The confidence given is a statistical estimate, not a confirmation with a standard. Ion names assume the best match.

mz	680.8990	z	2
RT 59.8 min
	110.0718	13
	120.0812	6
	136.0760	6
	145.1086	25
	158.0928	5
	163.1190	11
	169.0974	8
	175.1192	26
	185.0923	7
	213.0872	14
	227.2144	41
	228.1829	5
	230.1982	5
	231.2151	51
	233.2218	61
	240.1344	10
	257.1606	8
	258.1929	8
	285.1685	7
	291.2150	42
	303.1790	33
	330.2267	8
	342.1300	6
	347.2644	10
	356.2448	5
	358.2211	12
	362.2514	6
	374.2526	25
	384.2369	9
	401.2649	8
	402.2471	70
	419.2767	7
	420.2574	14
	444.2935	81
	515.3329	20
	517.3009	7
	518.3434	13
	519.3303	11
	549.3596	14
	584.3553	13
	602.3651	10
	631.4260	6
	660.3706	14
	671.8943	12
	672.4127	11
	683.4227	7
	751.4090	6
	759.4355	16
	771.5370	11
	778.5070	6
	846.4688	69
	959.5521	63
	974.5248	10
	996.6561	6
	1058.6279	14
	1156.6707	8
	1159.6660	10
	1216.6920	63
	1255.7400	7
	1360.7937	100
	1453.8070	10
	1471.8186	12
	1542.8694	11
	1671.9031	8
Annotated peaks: 175.1192 (y1), 444.2935 (y4), 660.3706 (y6), 759.4355 (y7), 846.4688 (y8), 959.5521 (y9), 1058.6279 (y10), 1159.6660 (y11), 303.1790 (b2), 402.2471 (b3), 515.3329 (b4), 602.3651 (b5), 974.5248 (b9), 158.0928 (y1-NH3), 257.1606 (y2-NH3), 285.1685 (b2-H2O), 384.2369 (b3-H2O), 584.3553 (b5-H2O), 683.4227 (b6-H2O), 374.2526 (a3), 671.8943 (precursor-H2O(2+)), 1360.7937 (precursor), 145.1086 (whole tag)
Top hit: [iTRAQ4plex]-GTVISVTDGIVR
Match confidence: secure, 99%
PTMs: an iTRAQ 4-plex tag on the N-terminus | Calculated monoisotopic mass: 1359.7844 Da | Mass error: -0.7 ppm | Bonds covered: 9 of 11 | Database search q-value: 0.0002 | Source protein: ATP synthase subunit alpha (atpA, Q5F4Z2) | Precursor neutral mass: 1359.783 Da | Order not shown by the fragments: T7-D8, I10-V11

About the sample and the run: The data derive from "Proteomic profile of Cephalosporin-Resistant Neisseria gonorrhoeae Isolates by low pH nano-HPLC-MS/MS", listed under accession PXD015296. Sample species: Neisseria gonorrhoeae. Sample conditions: material: cells; medium: GC agar; time: 20 h growth; extract: whole-cell lysate, tryptic peptides; itraq channels: reference strain ATCC 49226 (114) and three cephalosporin-resistant clinical isolates (115, 116, 117). Digestion protease: trypsin. MS/MS acquired on Q Exactive.